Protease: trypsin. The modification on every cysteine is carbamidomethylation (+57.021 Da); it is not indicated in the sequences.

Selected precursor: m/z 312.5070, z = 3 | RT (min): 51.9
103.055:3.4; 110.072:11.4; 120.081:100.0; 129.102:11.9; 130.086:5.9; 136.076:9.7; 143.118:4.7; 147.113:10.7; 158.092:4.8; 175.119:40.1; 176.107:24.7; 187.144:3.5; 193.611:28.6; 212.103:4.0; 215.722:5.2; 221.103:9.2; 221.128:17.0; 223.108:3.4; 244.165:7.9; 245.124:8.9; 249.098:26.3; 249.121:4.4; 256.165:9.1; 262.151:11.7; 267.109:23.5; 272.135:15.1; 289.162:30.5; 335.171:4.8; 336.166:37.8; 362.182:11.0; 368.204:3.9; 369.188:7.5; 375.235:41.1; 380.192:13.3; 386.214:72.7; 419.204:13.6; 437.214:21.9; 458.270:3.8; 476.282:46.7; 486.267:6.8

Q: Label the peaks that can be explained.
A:
110.072,Imm-H
158.092,y1-NH3
175.119,y1
193.611,y3++
212.103,int(PN)
249.098,b2-H2O
267.109,b2
272.135,y2-NH3
289.162,y2
362.182,b3-H2O
368.204,y3-H2O
369.188,y3-NH3
380.192,b3
386.214,y3
419.204,b4-H2O
437.214,b4

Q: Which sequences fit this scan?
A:
#1 EHLGLPNR (99%)

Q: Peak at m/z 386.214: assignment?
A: The peak at m/z 386.214 belongs to y3, i.e. the last 3 residues (PNR), charge 1+.

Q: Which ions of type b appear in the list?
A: b2, b3 and b4.

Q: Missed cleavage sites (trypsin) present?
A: Zero.